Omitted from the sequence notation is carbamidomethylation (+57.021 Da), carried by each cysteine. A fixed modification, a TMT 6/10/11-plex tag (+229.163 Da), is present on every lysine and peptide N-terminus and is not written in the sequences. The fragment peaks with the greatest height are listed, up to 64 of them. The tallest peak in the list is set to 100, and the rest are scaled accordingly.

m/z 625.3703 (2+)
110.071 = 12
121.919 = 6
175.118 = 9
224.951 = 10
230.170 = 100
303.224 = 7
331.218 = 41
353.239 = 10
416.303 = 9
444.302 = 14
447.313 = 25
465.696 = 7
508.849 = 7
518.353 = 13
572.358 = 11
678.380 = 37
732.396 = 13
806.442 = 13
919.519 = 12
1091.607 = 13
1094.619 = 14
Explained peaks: 230.170 is cleaved tag, 331.218 is b1, 678.380 is y4, 447.313 is y2, 444.302 is b2, 806.442 is y5, 518.353 is y3, 732.396 is b4, 919.519 is y6, 572.358 is b3, 416.303 is a2, 303.224 is a1
Leading candidate: TIQCAKA
P(correct): 98%
Precursor mass error: -0.4 ppm; Backbone bonds with an ion: 5 of 6; From protein: Pyridoxal kinase (PDXK, O00764); Observed mass: 1248.726 Da; Specificity: one end was not made by the enzyme; Order not fixed by the main ion series: K6-A7

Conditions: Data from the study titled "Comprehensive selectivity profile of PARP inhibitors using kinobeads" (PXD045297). Biological source: Homo sapiens. Digestion was done with trypsin.